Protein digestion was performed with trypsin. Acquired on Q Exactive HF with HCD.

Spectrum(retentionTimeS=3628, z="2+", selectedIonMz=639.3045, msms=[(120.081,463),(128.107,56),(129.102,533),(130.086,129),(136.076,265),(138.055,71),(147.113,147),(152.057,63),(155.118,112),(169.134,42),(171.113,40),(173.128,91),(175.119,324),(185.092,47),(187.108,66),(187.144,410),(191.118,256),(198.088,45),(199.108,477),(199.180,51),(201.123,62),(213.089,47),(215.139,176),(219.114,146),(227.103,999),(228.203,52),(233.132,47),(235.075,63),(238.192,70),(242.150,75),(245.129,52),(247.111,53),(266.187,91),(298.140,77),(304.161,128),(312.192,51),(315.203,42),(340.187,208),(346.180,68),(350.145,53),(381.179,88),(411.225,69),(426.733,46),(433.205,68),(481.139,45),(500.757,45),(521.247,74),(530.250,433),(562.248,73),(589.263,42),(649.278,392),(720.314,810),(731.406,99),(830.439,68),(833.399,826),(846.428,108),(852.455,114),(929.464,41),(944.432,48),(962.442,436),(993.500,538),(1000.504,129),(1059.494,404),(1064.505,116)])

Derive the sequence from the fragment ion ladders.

The precursor ion (m/z 639.3045, charge 2+) has a neutral mass of 1276.594 Da.

y series, C-terminal end first, starting from the mass of water plus a proton (19.018):
y1 175.119: +156.101 = R
y2 304.161: +129.042 = E
y3 433.205: +129.044 = E
y4 562.248: +129.043 = E
y5 649.278: +87.030 = S
y6 720.314: +71.036 = A
y7 833.399: +113.085 = L/I
y8 962.442: +129.043 = E
y9 1059.494: +97.052 = P
From: last y ion; to: whole peptide (MH+); difference: 218.11 = a mass that would fit A + F

What the steps support is (218.11 Da)PELASEEER; they leave the rest open. Each L may be isoleucine.

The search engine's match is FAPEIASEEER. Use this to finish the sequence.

218.11: FA, 218.106 by calculation
Peptide mass: 1276.594 Da (calculated).

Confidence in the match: 99%
Interpreted peaks:
120.081  imm(F)
175.119  y1
191.118  a2
199.108  PE-CO internal
219.114  b2
227.103  PE internal
298.140  APE internal
304.161  y2
340.187  PEI internal
411.225  APEI internal
433.205  y3
521.247  y9-H2O++
530.250  y9++
562.248  y4
649.278  y5
720.314  y6
833.399  y7
944.432  y8-H2O
962.442  y8
1059.494  y9